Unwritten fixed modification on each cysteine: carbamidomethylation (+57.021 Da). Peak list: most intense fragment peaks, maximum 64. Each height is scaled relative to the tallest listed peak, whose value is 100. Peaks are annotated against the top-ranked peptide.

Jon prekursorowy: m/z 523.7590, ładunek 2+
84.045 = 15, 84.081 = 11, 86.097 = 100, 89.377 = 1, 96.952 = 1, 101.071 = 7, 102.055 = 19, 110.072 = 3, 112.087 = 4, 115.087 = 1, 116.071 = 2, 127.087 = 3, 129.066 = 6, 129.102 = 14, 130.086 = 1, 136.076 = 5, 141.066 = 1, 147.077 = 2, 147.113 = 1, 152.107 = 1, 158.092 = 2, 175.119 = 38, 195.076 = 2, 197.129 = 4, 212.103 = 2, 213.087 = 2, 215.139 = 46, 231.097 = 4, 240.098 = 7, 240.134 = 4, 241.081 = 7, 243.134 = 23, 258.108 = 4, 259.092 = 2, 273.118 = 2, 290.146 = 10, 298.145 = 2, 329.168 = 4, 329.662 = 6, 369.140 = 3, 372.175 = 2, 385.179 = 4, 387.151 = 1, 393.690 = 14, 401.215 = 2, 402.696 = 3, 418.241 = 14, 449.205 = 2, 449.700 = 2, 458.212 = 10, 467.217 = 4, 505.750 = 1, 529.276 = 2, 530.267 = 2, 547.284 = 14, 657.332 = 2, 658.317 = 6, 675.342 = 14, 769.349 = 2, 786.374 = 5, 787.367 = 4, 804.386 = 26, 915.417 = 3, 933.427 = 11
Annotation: {"imm(E-18)": 84.05, "imm(K-17)": 84.08, "imm(L/I)": 86.10, "imm(Q)": 101.07, "imm(E)": 102.06, "imm(R-17)": 112.09, "y1-17": 158.09, "y1": 175.12, "a2": 215.14, "internal-EE-28": 231.10, "internal-EQ-18": 240.10, "internal-EE-18": 241.08, "b2": 243.13, "internal-EQ": 258.11, "internal-EE": 259.09, "y2-17": 273.12, "y2": 290.15, "y5-18^2": 329.17, "y5-17^2": 329.66, "internal-EEQ-18": 369.14, "b3": 372.18, "internal-EEQ": 387.15, "y6-18^2": 393.69, "y3-17": 401.22, "y6^2": 402.70, "y3": 418.24, "y7-18^2": 458.21, "y7^2": 467.22, "y4-18": 529.28, "y4": 547.28, "y5-18": 657.33, "y5-17": 658.32, "y5": 675.34, "y6-18": 786.37, "y6": 804.39, "y7-18": 915.42, "y7": 933.43}
Shortlist:
1) LEEQEKDR: 0.99
Modified residues: none
Bond coverage: 7 of 7
Precursor neutral mass: 1045.503 Da

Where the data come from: Proteins were digested with trypsin. The spectra were recorded with HCD fragmentation.